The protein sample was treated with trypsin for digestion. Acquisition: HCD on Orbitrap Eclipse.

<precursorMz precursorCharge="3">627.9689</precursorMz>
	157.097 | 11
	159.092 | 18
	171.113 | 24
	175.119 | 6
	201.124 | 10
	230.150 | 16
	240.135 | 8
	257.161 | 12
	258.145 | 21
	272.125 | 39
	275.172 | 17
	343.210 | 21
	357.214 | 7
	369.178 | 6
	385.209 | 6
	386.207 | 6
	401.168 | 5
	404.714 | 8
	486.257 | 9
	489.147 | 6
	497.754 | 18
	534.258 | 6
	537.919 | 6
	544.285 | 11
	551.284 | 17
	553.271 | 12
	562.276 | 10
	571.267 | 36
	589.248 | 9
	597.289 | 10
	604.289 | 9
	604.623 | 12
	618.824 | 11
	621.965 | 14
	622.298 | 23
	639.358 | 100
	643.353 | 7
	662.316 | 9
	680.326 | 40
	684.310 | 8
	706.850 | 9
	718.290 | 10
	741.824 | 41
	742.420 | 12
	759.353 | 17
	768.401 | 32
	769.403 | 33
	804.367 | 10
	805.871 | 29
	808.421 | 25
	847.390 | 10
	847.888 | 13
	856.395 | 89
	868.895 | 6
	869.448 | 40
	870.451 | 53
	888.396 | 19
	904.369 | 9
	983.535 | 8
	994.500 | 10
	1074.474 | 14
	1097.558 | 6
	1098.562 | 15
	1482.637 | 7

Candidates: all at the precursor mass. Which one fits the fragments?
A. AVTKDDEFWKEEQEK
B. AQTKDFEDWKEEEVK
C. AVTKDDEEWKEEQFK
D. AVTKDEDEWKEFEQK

AVTKDEDEWKEFEQK, labeled D. The b and y ions that match come to 9 for A, 0 for B, 17 for C and 19 for D.

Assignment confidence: 99%
Ion assignments: 159.092 imm(W), 171.113 b2, 201.124 VT internal, 230.150 TK internal, 257.161 y2-18, 258.145 b5^2, 275.172 y2, 386.207 y3-18, 404.714 y6^2, 489.147 DEDE internal, 497.754 y7^2, 534.258 y4-17, 551.284 y4, 553.271 y8-18^2, 562.276 y8^2, 571.267 y13^3, 604.289 y14^3, 604.623 y14^3 iso1, 621.965 p-18^3, 622.298 p-17^3, 662.316 y5-18, 680.326 y5, 684.310 y10^2, 741.824 y11^2, 759.353 b7, 804.367 b13^2, 805.871 y12^2, 808.421 y6, 847.390 y13-18^2, 847.888 y13-17^2, 856.395 y13^2, 888.396 b8, 994.500 y7, 1074.474 b9, 1482.637 y11
Further peaks fit a co-eluting peptide: GVDLTEPAQPAR [z=2] - 157.097 b2, 175.119 y1, 272.125 b3, 343.210 y3, 385.209 b4, 486.257 b5, 639.358 y6, 768.401 y7, 869.448 y8, 1097.558 y10